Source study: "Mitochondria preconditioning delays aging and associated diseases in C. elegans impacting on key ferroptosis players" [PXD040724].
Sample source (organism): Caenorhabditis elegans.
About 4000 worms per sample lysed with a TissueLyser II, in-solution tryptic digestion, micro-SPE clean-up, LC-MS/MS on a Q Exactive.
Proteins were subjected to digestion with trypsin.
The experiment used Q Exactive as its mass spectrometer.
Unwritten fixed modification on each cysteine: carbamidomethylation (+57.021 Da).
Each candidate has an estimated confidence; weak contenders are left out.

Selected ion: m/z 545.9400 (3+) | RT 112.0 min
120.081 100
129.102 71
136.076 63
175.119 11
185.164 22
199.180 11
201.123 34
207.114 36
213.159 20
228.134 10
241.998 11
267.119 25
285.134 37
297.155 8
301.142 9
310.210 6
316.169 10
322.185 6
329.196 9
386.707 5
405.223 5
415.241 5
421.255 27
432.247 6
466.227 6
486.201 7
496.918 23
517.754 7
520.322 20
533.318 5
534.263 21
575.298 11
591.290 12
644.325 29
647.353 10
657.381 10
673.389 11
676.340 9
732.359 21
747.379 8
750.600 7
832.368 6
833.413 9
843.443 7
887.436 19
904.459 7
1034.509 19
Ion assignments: y1+ +R 175.119; y2+ +F 322.185; y3+ +V 421.255; y4+ +V 520.322; y5+ +H 657.381; y5++ 329.196; y6++ +D 386.707; y7+ +D 887.436; y8+ +F 1034.509; y8++ 517.754; y9++ +F 591.290; y11++ +GL 676.340; y12+++ +H 496.918; b2+ +FH 285.134; b2-H2O+ 267.119; Imm-F 120.081
Proposed sequence: FHGLFFDDHVVFR (confidence 99%)
Molecular formula: C80H106N20O18 | Monoisotopic mass: 1634.7994 Da | Precursor mass error: -0.7 ppm | Bonds covered: 11 of 12 | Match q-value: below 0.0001 | Source protein: Small ribosomal subunit protein mS33 (mrps-33, Q19685) | Organism: Caenorhabditis elegans | Neutral mass: 1634.798 Da